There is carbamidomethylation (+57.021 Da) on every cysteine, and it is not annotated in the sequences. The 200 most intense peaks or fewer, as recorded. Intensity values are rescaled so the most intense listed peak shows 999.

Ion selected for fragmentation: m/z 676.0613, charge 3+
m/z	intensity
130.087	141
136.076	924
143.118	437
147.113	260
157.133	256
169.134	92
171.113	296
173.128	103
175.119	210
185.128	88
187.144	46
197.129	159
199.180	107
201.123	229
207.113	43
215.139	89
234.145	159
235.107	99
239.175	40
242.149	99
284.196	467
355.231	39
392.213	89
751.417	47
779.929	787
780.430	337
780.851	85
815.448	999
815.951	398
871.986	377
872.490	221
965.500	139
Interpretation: GIILAGGSGTRLNPITLGTSK
Chance of being right: 90%
Modifications: none; Chemical formula: C88H156N26O28; Calculated monoisotopic mass: 2025.1582 Da; Precursor mass error: +1.9 ppm; Cleavages seen: 8 of 20; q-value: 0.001
What each peak is: 130.087 is y1-NH3; 143.118 is a2; 147.113 is y1; 157.133 is int(LA-CO); 171.113 is b2; 185.128 is int(LA); 187.144 is int(IT-CO); 197.129 is int(IT-H2O); 215.139 is int(IT); 234.145 is y2; 242.149 is int(LAG); 284.196 is b3; 355.231 is int(ILAG); 392.213 is y4; 751.417 is y15²⁺; 779.929 is y16²⁺; 780.430 is y16²⁺+i; 815.448 is y17²⁺; 815.951 is y17²⁺+i; 871.986 is y18²⁺; 872.490 is y18²⁺+i

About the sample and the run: Digestion of the proteins employed trypsin. Instrument used: Q Exactive.